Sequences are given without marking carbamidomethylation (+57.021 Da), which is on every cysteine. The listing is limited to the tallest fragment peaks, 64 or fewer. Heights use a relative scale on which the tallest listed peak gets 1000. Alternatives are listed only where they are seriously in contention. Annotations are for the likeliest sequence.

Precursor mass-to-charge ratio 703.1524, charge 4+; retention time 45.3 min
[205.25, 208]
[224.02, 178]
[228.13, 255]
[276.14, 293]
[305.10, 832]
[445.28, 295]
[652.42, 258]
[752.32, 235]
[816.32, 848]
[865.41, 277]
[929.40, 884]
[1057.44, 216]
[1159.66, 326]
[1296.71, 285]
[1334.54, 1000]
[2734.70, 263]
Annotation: 445.28 y4, 652.42 b6, 1159.66 b10, 1296.71 b11
Assignment: IRPATLQIEHHPYLVQQNLLNLAK
ID confidence: low, 60%
Other contenders: -
Measured neutral mass: 2808.580 Da

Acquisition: Organism(s): Sordaria macrospora. The sample: genotype: wild type; medium: SWG medium. Digestion enzyme: trypsin. The measurements used Q Exactive HF as the mass spectrometer and HCD for fragmentation.